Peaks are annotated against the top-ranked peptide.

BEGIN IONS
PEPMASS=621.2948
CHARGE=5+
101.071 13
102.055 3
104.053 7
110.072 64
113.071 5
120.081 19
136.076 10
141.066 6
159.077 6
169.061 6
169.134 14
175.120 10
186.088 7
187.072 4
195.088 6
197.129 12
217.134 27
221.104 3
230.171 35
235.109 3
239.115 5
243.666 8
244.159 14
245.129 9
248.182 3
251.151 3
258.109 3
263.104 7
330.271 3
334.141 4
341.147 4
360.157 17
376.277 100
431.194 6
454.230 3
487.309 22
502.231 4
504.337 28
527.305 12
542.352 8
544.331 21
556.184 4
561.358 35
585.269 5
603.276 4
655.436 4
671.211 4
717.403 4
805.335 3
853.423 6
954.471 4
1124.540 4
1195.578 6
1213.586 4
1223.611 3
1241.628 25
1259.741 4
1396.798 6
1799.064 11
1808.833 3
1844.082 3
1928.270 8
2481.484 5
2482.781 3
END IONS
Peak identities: 376.277 = y(1), 504.337 = y(2), 561.358 = y(3), 197.129 = b(2), 1241.628 = b(12), 487.309 = y(2)-NH3, 244.159 = y(2)-NH3 2+, 544.331 = y(3)-NH3, 1223.611 = b(12)-H2O, 169.134 = a(2), 141.066 = internal GT-H2O, 159.077 = internal GT, 186.088 = internal GQ, 187.072 = internal DA, 195.088 = internal HG, 217.134 = internal PF-CO, 221.104 = internal HT-H2O, 235.109 = internal FD-CO, 239.115 = internal HT, 245.129 = internal PF, 251.151 = internal LH, 258.109 = internal DAA, 263.104 = internal FD, 334.141 = internal FDA, 360.157 = internal PFD, 431.194 = internal PFDA, 502.231 = internal PFDAA, 603.276 = internal PFDAAT, 101.071 = immonium Q, 104.053 = immonium M, 110.072 = immonium H, 120.081 = immonium F, 230.171 = whole tag
Hits:
  VPFDAATLHTSTAMAAQHGMDDDGTGQK[TMT6plex] 60%
Precursor neutral mass: 3101.438 Da

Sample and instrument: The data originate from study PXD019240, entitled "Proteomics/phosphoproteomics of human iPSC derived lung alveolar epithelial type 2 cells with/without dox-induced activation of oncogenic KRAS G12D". The sample was prepared from Homo sapiens. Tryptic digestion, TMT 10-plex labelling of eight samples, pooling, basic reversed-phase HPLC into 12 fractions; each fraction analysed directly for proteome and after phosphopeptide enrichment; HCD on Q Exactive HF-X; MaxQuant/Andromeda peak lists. Digest: trypsin. The measurements were made on Q Exactive HF-X. The software merged each recognised isotope cluster into one peak at charge 1.